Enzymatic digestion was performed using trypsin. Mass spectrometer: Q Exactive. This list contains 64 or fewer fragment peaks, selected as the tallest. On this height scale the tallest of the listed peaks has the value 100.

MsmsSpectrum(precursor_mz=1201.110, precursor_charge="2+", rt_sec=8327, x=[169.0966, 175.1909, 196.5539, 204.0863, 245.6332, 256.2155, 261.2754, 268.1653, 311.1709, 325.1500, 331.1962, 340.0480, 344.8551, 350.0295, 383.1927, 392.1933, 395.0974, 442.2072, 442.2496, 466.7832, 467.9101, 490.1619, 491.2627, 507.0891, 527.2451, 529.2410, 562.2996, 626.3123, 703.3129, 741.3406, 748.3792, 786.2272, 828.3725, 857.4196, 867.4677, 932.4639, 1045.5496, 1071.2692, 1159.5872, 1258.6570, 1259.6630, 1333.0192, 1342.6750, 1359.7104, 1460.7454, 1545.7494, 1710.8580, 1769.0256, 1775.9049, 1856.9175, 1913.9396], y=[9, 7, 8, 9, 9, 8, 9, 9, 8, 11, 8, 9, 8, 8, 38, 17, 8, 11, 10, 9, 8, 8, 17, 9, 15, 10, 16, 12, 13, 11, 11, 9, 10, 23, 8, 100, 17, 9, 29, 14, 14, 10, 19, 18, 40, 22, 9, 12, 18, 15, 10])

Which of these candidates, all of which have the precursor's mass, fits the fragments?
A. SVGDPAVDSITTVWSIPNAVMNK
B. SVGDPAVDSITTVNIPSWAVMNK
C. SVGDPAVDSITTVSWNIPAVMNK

B - SVGDPAVDSITTVNIPSWAVMNK.

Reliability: 0.99
Interpreted peaks: b2-H2O = 169.0966, int. PAV = 268.1653, int. DPAV = 383.1927, y3 = 392.1933, int. PSWA = 442.2072, y4 = 491.2627, b6 = 527.2451, y5 = 562.2996, b7 = 626.3123, b8 = 741.3406, y6 = 748.3792, b9 = 828.3725, y8 = 932.4639, y9 = 1045.5496, y10 = 1159.5872, y11 = 1258.6570, y11 M+1 = 1259.6630, y12-NH3 = 1342.6750, y12 = 1359.7104, y13 = 1460.7454, y16 = 1775.9049